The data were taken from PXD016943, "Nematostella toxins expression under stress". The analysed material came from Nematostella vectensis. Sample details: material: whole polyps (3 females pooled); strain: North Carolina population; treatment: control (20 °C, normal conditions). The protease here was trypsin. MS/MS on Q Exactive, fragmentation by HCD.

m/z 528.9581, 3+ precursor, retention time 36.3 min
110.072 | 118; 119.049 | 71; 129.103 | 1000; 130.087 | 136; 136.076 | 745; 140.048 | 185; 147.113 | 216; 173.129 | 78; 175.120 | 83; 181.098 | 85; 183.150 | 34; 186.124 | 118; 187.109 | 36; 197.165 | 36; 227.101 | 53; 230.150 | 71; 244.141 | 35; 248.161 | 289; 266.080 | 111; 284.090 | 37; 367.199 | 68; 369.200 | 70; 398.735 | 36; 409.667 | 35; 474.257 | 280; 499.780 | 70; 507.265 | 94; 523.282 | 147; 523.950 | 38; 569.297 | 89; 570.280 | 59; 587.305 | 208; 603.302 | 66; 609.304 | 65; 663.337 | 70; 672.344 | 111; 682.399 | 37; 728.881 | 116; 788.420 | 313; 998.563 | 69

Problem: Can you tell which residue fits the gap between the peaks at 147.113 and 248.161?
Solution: Observed difference: 101.048. Matching residue: threonine (T). Residue mass: 101.048.

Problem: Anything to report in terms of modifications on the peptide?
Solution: No, nothing to report.

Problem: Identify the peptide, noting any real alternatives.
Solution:
1. KIEESPIGKEPETK, near certain, 99%

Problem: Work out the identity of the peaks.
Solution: 129.103 y1-H2O+, 130.087 y1-NH3+, 147.113 y1+, 186.124 GK internal, 227.101 EP internal, 230.150 y2-H2O+, 248.161 y2+, 474.257 y4+, 499.780 y9++, 523.282 precursor-NH3+++, 569.297 b5-H2O+, 570.280 b5-NH3+, 587.305 b5+, 603.302 y5+, 663.337 y12-H2O++, 672.344 y12++, 728.881 y13++, 788.420 y7+, 998.563 y9+

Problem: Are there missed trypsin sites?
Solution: The count is 2, after K1 and K9.

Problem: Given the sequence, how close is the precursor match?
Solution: The m/z calculates to 528.9542, so the error is +7.4 ppm.